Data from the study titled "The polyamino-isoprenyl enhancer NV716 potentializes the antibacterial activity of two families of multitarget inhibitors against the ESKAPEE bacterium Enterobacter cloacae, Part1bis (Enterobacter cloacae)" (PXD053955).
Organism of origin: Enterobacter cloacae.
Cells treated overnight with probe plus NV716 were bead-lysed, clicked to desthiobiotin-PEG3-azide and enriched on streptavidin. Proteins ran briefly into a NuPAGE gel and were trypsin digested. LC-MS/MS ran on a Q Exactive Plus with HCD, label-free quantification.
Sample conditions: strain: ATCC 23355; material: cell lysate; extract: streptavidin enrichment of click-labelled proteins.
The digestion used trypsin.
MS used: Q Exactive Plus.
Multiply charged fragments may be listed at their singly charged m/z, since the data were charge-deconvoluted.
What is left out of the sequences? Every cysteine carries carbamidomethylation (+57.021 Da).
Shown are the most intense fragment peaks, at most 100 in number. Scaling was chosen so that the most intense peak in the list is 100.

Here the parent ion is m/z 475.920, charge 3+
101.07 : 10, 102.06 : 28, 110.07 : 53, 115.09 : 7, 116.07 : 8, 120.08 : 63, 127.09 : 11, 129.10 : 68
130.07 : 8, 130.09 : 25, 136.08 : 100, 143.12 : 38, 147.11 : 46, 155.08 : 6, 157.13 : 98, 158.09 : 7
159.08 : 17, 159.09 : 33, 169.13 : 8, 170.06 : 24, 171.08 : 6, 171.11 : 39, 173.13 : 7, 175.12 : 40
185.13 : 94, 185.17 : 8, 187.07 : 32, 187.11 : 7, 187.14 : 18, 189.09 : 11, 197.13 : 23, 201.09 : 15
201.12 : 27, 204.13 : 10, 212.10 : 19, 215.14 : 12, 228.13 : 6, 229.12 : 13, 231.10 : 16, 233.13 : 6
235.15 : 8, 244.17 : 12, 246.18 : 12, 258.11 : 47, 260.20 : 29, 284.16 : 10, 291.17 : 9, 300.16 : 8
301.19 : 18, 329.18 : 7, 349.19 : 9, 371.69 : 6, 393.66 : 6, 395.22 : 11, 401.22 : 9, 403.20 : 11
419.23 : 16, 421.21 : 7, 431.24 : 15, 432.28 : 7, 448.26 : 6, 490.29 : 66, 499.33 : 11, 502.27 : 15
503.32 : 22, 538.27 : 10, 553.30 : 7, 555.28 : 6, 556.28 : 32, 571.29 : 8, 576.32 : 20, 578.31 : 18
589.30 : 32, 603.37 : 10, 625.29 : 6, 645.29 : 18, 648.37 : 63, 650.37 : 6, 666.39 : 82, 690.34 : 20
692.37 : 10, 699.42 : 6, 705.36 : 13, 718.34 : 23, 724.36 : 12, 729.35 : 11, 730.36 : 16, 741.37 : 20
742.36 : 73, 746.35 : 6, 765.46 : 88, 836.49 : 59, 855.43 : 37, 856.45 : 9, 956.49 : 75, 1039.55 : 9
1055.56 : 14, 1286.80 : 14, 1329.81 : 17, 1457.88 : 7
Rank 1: LGEAVTIWHQSGK - secure, 99%
Mods: none | Chemical formula: C64H100N18O19 | Theoretical neutral mass: 1424.7412 Da | Cleavages seen: 10 of 12 | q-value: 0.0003 | Protein: UDP-N-acetylglucosamine--N-acetylmuramyl-(pentapeptide) pyrophosphoryl-undecaprenol N-acetylglucosamine transferase (murG, A0A7H8U953) | Location: 207-219 | Taxon: Enterobacter cloacae | Precursor neutral mass: 1424.738 Da
Annotation: 666.39 [b(7)-18], 956.49 [y(8)], 742.36 [y(6)], 129.10 [y(1)-18], 110.07 [immonium H], 258.11 [GEA internal], 147.11 [y(1)], 171.11 [b(2)], 143.12 [a(2)], 159.09 [immonium W], 556.28 [y(5)], 102.06 [immonium E], 130.09 [y(1)-17], 419.23 [y(4)], 1055.56 [y(9)], 724.36 [y(6)-18], 101.07 [immonium Q], 204.13 [y(2)], 538.27 [y(5)-18], 291.17 [y(3)], 401.22 [y(4)-18], 300.16 [b(3)], 553.30 [b(6)-18], 187.11 [y(2)-17], 371.69 [y(6)(2+)]